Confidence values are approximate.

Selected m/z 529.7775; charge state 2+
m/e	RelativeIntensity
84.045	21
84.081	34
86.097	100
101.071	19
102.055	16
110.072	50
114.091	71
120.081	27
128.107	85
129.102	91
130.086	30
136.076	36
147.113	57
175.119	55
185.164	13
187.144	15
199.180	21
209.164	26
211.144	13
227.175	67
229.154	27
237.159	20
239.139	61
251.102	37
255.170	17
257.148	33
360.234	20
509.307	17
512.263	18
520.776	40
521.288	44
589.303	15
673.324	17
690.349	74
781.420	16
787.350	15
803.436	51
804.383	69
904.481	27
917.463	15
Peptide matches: {"[+42.0106]-VLNEEERK": "85%", "none of these": "15%"}
Protein: Catalase (Cat, P24270)
Matched peaks:
m/z 86.097: imm L/I
m/z 129.102: y1-H2O
m/z 114.091: a1
m/z 804.383: y6
m/z 227.175: a2
m/z 147.113: y1
m/z 520.776: p-H2O++
m/z 84.081: imm K-NH3
m/z 130.086: y1-NH3
m/z 84.045: imm E-H2O
m/z 237.159: b2-H2O
m/z 255.170: b2
m/z 102.055: imm E
m/z 917.463: y7
m/z 787.350: y6-NH3

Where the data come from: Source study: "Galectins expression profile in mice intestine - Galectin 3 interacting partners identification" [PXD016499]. Organism(s): Mus musculus. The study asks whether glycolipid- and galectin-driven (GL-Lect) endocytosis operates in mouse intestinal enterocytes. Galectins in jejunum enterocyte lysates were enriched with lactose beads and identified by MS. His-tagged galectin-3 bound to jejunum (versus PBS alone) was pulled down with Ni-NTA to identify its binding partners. Conditions of this sample: strain: C57BL/6; material: jejunum enterocytes. For digestion, trypsin was used. Acquired with HCD fragmentation.